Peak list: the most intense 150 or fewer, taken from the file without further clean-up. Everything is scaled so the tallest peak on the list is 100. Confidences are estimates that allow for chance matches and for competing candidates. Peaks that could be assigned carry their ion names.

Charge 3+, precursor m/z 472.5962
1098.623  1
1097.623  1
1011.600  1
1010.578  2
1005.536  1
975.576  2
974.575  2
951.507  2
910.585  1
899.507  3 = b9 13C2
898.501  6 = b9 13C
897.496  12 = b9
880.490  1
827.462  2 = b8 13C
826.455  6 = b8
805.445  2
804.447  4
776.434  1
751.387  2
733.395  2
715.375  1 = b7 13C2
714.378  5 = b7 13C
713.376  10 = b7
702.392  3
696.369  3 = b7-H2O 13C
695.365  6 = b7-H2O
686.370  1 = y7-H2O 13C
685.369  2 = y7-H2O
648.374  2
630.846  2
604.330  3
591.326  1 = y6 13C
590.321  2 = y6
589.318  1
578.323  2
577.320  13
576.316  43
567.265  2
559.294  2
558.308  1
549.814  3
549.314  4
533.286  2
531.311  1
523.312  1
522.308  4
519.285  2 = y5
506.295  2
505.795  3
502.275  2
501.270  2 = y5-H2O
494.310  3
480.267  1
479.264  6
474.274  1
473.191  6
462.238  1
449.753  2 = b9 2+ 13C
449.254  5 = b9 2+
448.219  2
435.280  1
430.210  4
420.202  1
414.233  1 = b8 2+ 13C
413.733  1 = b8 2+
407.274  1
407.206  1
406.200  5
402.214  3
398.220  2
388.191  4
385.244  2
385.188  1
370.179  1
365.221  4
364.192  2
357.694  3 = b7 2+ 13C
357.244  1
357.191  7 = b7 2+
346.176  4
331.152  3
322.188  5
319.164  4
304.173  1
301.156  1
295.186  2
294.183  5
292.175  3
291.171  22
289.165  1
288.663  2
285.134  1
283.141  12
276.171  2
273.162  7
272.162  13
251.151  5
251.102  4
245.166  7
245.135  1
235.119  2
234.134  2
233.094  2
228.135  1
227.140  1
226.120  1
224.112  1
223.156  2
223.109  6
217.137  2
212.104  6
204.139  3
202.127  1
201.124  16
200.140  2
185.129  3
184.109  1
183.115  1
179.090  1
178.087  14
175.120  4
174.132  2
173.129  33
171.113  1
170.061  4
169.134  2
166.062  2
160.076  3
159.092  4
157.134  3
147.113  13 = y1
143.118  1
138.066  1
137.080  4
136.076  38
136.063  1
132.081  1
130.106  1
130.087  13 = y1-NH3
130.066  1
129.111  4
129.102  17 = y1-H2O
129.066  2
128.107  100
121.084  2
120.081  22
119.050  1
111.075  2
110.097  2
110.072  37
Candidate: VDDAKALIADSGLK (confidence 65%); alternatively anything else (confidence 35%)
Neutral mass: 1414.767 Da

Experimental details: The sample comes from Homo sapiens. Experimental condition: material: integrin adhesion complexes from keratinocytes; time: 72 h culture; extract: DTBP-crosslinked integrin adhesion complex isolation, in-gel trypsin digestion. The digestion used trypsin. The spectra were recorded on Q Exactive HF.